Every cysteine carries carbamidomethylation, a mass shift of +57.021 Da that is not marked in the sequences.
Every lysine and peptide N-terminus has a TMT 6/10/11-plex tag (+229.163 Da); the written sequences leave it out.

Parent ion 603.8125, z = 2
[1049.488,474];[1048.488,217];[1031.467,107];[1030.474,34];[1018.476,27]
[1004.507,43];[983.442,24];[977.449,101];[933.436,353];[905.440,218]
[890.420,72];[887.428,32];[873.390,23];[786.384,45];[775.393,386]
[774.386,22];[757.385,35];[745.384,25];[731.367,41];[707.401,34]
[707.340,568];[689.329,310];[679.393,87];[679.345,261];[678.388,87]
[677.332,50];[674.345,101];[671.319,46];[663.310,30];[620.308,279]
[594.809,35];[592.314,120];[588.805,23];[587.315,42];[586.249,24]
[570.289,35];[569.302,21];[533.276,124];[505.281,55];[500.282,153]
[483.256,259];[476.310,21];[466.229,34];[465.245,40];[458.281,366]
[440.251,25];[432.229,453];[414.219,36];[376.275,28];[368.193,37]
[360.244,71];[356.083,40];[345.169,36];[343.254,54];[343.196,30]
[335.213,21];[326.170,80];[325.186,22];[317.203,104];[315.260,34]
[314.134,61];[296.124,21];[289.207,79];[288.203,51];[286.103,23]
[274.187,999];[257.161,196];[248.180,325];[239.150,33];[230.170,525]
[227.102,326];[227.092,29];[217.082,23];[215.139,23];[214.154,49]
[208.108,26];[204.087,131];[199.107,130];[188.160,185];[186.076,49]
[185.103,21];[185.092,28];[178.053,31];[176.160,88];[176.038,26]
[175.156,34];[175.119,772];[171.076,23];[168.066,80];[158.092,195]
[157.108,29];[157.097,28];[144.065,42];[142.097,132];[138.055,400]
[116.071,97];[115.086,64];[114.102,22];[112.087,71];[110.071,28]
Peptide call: SDTSSPEVR
Conf.: 99%
Formula: C46[13C]4H84N13[15N]O20
Theoretical neutral mass: 1205.6091 Da
Mass error: +1.1 ppm
Share of listed intensity explained: 63%
Cleavages seen: 7 of 8
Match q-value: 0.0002
Source protein: Serine/arginine repetitive matrix protein 2 (SRRM2, Q9UQ35)
Residues: 1069-1077
Protein's organism: Homo sapiens
Ion assignments: 274.19 [y2]; 175.12 [y1]; 707.34 [b5]; 230.17 [whole tag]; 432.23 [b2]; 775.39 [y7]; 933.44 [b7]; 227.10 [int. PE]; 689.33 [b5-H2O]; 620.31 [b4]; 679.35 [a5]; 483.26 [y4-NH3]; 905.44 [a7]; 257.16 [y2-NH3]; 158.09 [y1-NH3]; 500.28 [y4]; 199.11 [int. PE-CO]; 533.28 [b3]; 592.31 [a4]; 317.20 [b1]; 674.35 [y6]; 326.17 [int. PEV]; 289.21 [a1]; 890.42 [y8]; 112.09 [imm(R-NH3)]; 314.13 [int. SPE]; 505.28 [a3]; 786.38 [b6-H2O]; 587.32 [y5]; 414.22 [b2-H2O]; 570.29 [y5-NH3]; 757.39 [y7-H2O]; 594.81 [precursor-H2O(2+)]; 157.11 [y1-H2O]; 185.09 [int. SP]; 157.10 [int. SP-CO]; 217.08 [int. DT]; 873.39 [y8-NH3]; 569.30 [y5-H2O]; 296.12 [int. SPE-H2O]

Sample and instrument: Species sampled: Homo sapiens. Sample details: strain: KKU-213; material: biliary tract cancer cells; extract: whole proteome. enzyme=trypsin. Analysis was carried out on Q Exactive.